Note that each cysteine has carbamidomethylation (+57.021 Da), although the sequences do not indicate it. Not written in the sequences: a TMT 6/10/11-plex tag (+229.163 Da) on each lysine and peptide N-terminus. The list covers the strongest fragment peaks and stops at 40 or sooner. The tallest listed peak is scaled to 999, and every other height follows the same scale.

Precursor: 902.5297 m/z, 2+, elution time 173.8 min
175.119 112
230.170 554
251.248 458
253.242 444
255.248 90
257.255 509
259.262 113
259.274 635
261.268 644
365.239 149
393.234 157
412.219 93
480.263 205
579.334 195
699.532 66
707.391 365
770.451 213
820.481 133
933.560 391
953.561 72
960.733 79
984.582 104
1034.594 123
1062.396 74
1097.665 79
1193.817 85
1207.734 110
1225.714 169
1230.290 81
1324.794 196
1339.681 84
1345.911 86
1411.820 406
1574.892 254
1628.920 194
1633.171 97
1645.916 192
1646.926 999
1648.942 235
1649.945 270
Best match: YSVQLLTPSNLLAR, confident
Modifications: only the fixed ones; Formula: C79[13C]4H139N20[15N]O23; Cleavages seen: 8 of 13; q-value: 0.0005; Species: Mytilus galloprovincialis
Fragment ions:
  175.12 y1+
  230.17 intact tag
  365.24 a1+
  393.23 b1+
  412.22 PSNL internal
  480.26 b2+
  579.33 b3+
  707.39 b4+
  770.45 y7+
  820.48 b5+
  933.56 b6+
  984.58 y9+
  1097.67 y10+
  1225.71 y11+
  1324.79 y12+
  1411.82 y13+

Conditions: The sample analysed here came from Mytilus galloprovincialis. Sample details: run type: fraction series; material: gills; mixed conditions: control, solvent control (acetone) and TDCPP 10 µg/L at 7 and 28 days; extract: high pH reversed-phase peptide fraction; fraction: fraction 8. Digested with trypsin. Spectra from LTQ Orbitrap Elite.